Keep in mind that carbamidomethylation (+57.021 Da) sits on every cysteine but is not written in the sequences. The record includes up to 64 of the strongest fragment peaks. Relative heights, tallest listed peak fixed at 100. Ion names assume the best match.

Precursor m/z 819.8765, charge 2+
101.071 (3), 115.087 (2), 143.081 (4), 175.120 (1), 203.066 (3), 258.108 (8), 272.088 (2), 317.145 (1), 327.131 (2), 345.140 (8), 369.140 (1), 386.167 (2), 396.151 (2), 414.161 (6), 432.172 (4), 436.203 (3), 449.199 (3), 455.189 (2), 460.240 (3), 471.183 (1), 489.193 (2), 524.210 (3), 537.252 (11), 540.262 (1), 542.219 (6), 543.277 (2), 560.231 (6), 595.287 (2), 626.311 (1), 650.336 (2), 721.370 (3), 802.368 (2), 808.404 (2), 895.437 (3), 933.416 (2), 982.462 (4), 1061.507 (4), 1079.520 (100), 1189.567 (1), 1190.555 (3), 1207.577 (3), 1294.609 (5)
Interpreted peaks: immonium Q (101.071), a2+ (115.087), b2+ (143.081), internal DS (203.066), b3+ (258.108), a4+ (317.145), b4-H2O+ (327.131), b4+ (345.140), b5-H2O+ (414.161), b5+ (432.172), y4+ (436.203), y5+ (537.252), y11++ (540.262), b6-H2O+ (542.219), internal PSSSAI (543.277), b6+ (560.231), y12-H2O++ (595.287), y6+ (650.336), y7+ (721.370), y8+ (808.404), y9+ (895.437), y10+ (982.462), y11-H2O+ (1061.507), y11+ (1079.520), y12-H2O+ (1189.567), y12-NH3+ (1190.555), y12+ (1207.577), y13+ (1294.609)
Peptide call: AADSSQPSSSAITSSDK (confident, 99%)
Elemental formula: C64H107N19O31; Precursor mass error: +0.2 ppm; Backbone bonds with an ion: 12 of 16; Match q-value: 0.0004; Observed mass: 1637.738 Da

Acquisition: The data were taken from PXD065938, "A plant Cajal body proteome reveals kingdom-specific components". The sample derives from Nicotiana benthamiana. Sample conditions: material: leaf nuclear fractions and isolated Cajal bodies; extract: fluorescence-activated sorted nuclei and particles, crosslink reversed; method: label-free, Orbitrap Exploris 480, top20 HCD; pooled peak list. Proteins were subjected to digestion with trypsin. Peaks come from MaxQuant's processed lists, in which most multiply charged fragments are given as 1+.